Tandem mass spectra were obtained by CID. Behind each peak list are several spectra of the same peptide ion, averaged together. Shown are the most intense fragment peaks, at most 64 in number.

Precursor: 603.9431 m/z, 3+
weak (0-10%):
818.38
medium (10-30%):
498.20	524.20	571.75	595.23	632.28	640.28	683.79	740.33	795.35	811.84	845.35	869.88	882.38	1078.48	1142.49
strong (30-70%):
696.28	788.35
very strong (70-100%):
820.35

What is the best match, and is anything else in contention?
AVC[+57.0215]LSHPYSVTADDM[+15.9949]K 0.99

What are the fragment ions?
y(4)+ at 524.20 | y(5)+ at 595.23 | y(6)+ at 696.28 | y(7)+ at 795.35 | y(8)+ at 882.38 | y(10)+ at 1142.49 | y(10)++ at 571.75 | y(11)++ at 640.28 | y(12)++ at 683.79 | y(13)++ at 740.33 | y(14)++ at 820.35 | y(15)++ at 869.88 | y(6)-CH4SO+ at 632.28 | y(8)-CH4SO+ at 818.38 | y(10)-CH4SO+ at 1078.48 | y(14)-CH4SO++ at 788.35 | y(14)-NH3++ at 811.84 | C[+57.0215]LSH internal at 498.20

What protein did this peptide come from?
Endo-1,3;1,4-beta-D-glucanase (Q9ZT66), residues 169 to 184.

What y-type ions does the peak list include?
y4, y5, y6, y7, y8, y10, y11, y12, y13, y14 and y15.